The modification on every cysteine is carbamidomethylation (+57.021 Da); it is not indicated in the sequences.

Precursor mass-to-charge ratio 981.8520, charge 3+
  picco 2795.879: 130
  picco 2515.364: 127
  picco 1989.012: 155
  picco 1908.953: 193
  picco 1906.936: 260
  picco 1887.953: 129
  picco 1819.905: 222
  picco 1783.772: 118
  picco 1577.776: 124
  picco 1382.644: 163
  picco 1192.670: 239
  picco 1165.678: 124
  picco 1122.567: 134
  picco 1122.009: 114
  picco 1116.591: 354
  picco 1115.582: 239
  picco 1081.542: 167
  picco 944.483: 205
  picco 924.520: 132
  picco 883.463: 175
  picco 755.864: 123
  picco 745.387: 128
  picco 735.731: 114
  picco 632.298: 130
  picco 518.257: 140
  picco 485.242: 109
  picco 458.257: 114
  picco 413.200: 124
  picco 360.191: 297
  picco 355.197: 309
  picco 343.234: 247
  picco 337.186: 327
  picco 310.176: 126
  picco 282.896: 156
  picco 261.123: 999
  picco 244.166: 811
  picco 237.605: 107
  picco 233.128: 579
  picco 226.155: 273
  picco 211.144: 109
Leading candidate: YPVPVGTPLISPLVQWDHAQTWDVPK 99%
Molecular formula: C140H207N33O37
Monoisotopic mass: 2942.5331 Da
Mass error: +0.4 ppm
Bonds covered: 14 of 25
Precursor neutral mass: 2942.534 Da
Residues whose order the peaks leave open: Y1-P2, P4-T7, P8-L9, P12-V14, W16-D17, A19-Q20, T21-W22, P25-K26
Fragment ions: 261.123 [b2] | 244.166 [y2] | 233.128 [a2] | 355.197 [internal-PVGT] | 360.191 [b3] | 226.155 [y2-H2O] | 1906.936 [y16] | 343.234 [y3] | 1115.582 [y19++] | 1819.905 [y15] | 944.483 [y8] | 1081.542 [y9] | 1382.644 [y11] | 924.520 [b9] | 745.387 [y6] | 755.864 [y12++] | 458.257 [y4] | 211.144 [internal-PL]

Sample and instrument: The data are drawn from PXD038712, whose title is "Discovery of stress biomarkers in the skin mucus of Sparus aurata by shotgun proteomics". This one is from Sparus aurata. Sample conditions: material: skin mucus; treatment: hypoxia. Digestion protease: trypsin. What were the spectra measured on? Q Exactive.